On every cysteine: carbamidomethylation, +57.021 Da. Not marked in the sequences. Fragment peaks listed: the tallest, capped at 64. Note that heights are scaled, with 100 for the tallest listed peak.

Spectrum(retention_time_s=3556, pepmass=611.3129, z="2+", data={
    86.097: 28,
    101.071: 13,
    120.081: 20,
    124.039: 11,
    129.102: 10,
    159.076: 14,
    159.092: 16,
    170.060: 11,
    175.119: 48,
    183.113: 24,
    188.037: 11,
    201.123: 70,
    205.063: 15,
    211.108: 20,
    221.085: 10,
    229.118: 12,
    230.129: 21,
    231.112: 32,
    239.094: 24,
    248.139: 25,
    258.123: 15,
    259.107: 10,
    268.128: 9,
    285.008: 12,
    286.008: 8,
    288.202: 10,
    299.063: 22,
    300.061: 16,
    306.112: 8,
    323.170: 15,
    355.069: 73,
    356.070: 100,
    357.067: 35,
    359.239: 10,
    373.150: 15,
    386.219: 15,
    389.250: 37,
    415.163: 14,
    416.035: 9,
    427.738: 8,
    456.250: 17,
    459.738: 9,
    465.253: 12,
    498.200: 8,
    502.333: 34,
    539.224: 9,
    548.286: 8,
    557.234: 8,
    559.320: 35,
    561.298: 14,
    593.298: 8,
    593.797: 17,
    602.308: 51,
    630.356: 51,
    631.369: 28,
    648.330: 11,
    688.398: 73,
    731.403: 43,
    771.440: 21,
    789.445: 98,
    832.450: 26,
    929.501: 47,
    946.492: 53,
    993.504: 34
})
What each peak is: 175.119: y1, 288.202: y2, 389.250: y3, 502.333: y4, 688.398: y6, 789.445: y7, 993.504: y9, 229.118: b2, 771.440: y7-H2O, 386.219: y7-H2O^2, 459.738: y8-H2O^2, 929.501: y9-CH4SO, 211.108: b2-H2O, 268.128: b3-H2O, 415.163: b4-H2O, 201.123: a2, 602.308: p-H2O^2, 306.112: internal-GM(ox)T, 86.097: Imm-L/I
Putative peptide: EVGM(ox)TGEITLR
Certainty: confident, 99%
Chemical formula: C50H88N14O19S | Calculated mass: 1220.6071 Da | Precursor error: +3.4 ppm | Source protein: Lon protease (lon, A0ABM5LZH6) | Location: 698-708 | Taxon: Bacillus atrophaeus | Observed mass: 1220.611 Da
Another precursor seems to contribute: QFNTTAAELAR, 2+, precursor 611.31. Ions: 359.239: y3, 559.320: y5, 630.356: y6, 731.403: y7, 832.450: y8, 946.492: y9

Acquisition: Sample organism: Bacillus atrophaeus ATCC 9372. Conditions of this sample: strain: ATCC 9372; material: spores; extract: SDS-PAGE single band, trypsin digest. Cleavage enzyme: trypsin. The peptides were measured on Q Exactive HF.